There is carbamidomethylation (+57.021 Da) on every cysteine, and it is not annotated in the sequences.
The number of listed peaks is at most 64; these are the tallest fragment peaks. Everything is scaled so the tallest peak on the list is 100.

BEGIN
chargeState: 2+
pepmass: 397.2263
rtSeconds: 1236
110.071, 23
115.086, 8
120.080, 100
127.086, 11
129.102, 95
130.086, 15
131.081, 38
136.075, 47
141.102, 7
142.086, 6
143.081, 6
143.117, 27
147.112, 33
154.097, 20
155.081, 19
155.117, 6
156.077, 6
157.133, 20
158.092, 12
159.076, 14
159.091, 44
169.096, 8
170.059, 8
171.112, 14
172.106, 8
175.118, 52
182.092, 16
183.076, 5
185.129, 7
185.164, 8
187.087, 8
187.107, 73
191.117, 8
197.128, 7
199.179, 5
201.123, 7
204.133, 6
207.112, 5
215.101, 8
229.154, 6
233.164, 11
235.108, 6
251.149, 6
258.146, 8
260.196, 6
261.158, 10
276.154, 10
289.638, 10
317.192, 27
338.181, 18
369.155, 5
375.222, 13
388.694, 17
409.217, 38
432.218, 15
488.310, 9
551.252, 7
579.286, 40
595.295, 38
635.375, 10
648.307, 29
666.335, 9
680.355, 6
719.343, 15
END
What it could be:
1. SAFIVEK 0.75
Peak annotations:
147.112  y1
276.154  y2
375.222  y3
488.310  y4
635.375  y5
159.076  b2
129.102  y1-H2O
130.086  y1-NH3
258.146  y2-H2O
131.081  a2
120.080  Imm-F

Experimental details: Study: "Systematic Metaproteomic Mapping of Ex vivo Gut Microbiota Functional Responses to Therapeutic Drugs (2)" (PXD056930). Sample conditions: organism: human gut metagenome; material: feces (ex vivo cultured gut microbiota). Digest: trypsin. MS/MS on Orbitrap Exploris 480, fragmentation by HCD.